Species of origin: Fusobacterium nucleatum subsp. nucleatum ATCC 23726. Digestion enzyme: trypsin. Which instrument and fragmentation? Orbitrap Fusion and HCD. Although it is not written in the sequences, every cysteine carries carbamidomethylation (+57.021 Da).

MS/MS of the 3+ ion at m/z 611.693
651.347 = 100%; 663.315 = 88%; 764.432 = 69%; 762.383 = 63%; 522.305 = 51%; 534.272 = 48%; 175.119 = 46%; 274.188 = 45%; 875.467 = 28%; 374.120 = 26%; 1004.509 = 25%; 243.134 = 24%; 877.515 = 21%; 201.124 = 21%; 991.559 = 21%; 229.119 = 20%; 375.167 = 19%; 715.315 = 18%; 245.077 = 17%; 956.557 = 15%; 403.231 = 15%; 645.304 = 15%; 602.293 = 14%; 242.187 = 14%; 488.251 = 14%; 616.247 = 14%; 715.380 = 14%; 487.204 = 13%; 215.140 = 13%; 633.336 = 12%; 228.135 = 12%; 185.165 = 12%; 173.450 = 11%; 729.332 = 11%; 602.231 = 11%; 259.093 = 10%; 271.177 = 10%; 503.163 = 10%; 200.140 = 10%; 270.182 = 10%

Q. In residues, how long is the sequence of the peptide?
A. 15 residues in total.

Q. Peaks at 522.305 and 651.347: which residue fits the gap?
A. Observed difference: 129.042. Matching residue: glutamate (E). Residue mass: 129.043.

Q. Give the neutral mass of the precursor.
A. Take the m/z, subtract 1.00728, multiply what remains by 3, and you get 1832.057 Da.

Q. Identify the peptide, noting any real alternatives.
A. IKLPYNLNLLESFIR [confident, 99%]

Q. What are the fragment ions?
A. 175.119 (y1); 522.305 (y4); 651.347 (y5); 764.432 (y6); 877.515 (y7); 991.559 (y8); 242.187 (b2); 956.557 (b8); 271.177 (y2-NH3); 633.336 (y5-H2O); 375.167 (int PYN); 488.251 (int LPYN); 602.293 (int PYNLN); 715.380 (int PYNLNL)

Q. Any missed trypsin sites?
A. Yes: after K2 (1 in all).

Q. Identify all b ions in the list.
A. b2 and b8.

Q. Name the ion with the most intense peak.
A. m/z 651.347, ion y5, the last 5 residues (ESFIR), charge 1+.

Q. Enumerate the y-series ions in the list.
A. y1, y4, y5, y6, y7 and y8.